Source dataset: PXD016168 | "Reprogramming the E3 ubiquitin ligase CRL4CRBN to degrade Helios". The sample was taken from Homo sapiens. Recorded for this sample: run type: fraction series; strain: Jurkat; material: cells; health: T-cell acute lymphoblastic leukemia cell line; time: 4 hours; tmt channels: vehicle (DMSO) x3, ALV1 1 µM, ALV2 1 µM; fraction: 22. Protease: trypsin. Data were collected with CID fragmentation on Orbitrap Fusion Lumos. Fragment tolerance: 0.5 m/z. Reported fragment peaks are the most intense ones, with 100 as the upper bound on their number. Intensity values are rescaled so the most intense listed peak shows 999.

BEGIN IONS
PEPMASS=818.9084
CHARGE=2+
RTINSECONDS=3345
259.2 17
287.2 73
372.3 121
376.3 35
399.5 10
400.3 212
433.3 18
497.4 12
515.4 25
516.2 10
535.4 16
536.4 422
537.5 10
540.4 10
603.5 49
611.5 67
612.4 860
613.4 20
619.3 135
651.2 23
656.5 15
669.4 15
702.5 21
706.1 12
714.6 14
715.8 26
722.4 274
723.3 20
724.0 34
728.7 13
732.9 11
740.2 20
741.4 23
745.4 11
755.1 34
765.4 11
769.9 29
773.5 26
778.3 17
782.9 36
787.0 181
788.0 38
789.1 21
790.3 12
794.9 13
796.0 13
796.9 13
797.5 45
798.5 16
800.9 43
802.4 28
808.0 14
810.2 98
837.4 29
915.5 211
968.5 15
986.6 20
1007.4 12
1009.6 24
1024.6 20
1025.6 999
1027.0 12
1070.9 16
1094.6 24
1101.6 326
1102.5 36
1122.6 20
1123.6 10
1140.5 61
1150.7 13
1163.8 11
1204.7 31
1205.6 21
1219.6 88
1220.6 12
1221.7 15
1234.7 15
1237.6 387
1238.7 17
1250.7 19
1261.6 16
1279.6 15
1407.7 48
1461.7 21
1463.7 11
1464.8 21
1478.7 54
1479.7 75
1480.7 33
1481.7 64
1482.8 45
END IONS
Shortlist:
* (tmt)-GLPN(deam)GMDADC(cam)K(tmt) (prob. 99%)
Modified residues: a TMT 6/10/11-plex tag on the N-terminus, deamidation on N4, carbamidomethylation on C10 and a TMT 6/10/11-plex tag on K11
Molecular formula: C62[13C]8H115N15[15N]2O23S2
Theoretical neutral mass: 1635.8002 Da
Explained intensity: 71%
Bond coverage: 8 of 10
Source protein: Pumilio homolog 2 (PUM2, Q8TB72)
Residues: 160-170
Order not fixed by the main ion series: G5-M6, A8-D9
Assignments: y1 376.3 | y2 536.4 | y4 722.4 | y5 837.4 | y7 1025.6 | y8 1140.5 | y9 1237.6 | y9^2 619.3 | b1 287.2 | b2 400.3 | b4 612.4 | b7 915.5 | b9 1101.6 | y9-18 1219.6 | a2 372.3 | p-18^2 810.2 | y2+i 537.5 | b4+i 613.4 | y4+i 723.3 | b9+i 1102.5 | y9+i 1238.7